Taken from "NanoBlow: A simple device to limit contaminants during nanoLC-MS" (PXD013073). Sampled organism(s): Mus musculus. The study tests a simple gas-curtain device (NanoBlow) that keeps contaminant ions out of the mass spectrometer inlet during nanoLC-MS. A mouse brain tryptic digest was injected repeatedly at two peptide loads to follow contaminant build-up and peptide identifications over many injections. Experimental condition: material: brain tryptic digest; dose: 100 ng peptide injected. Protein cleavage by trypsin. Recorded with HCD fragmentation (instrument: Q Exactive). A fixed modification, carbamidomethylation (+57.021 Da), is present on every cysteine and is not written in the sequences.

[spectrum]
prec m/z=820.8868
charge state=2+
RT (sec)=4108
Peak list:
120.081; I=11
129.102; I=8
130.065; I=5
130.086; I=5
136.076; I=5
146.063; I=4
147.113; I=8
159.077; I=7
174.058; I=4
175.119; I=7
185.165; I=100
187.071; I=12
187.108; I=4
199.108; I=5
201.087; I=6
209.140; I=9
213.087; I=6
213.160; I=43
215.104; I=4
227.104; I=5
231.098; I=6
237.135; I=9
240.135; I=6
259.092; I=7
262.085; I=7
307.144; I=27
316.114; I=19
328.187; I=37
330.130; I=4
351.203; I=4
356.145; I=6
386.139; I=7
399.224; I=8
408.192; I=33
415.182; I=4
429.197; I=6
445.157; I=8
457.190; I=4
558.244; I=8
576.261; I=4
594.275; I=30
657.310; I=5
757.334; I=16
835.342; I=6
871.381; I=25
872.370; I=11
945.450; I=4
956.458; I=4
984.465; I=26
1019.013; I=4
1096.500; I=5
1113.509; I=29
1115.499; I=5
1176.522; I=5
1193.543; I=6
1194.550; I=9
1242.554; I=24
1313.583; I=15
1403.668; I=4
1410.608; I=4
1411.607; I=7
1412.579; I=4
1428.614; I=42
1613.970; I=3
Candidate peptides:
- LVDAEELNYWTCK (0.99)
Modifications: only the fixed ones; Chemical formula: C73H109N17O24S; Calculated mass: 1639.7552 Da; Precursor mass error: +2.3 ppm; Matched intensity: 76%; Backbone bonds with an ion: 11 of 12; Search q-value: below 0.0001; From protein: Long-chain-fatty-acid--CoA ligase 6 (Acsl6, Q91WC3); Position in protein: 491-503
Ions assigned:
  129.102 y1-H2O
  130.086 y1-NH3
  136.076 Y immonium
  147.113 y1
  159.077 DA-CO internal
  185.165 a2
  187.071 DA internal
  187.108 VD-CO internal
  201.087 AE internal
  213.160 b2
  215.104 VD internal
  231.098 EE-CO internal
  259.092 EE internal
  262.085 TC internal
  307.144 y2
  316.114 DAE internal
  328.187 b3
  330.130 AEE internal
  399.224 b4
  408.192 y3
  415.182 VDAE internal
  445.157 DAEE internal
  576.261 y4-H2O
  594.275 y4
  657.310 b6
  757.334 y5
  871.381 y6
  984.465 y7
  1113.509 y8
  1242.554 y9
  1313.583 y10
  1410.608 y11-H2O
  1428.614 y11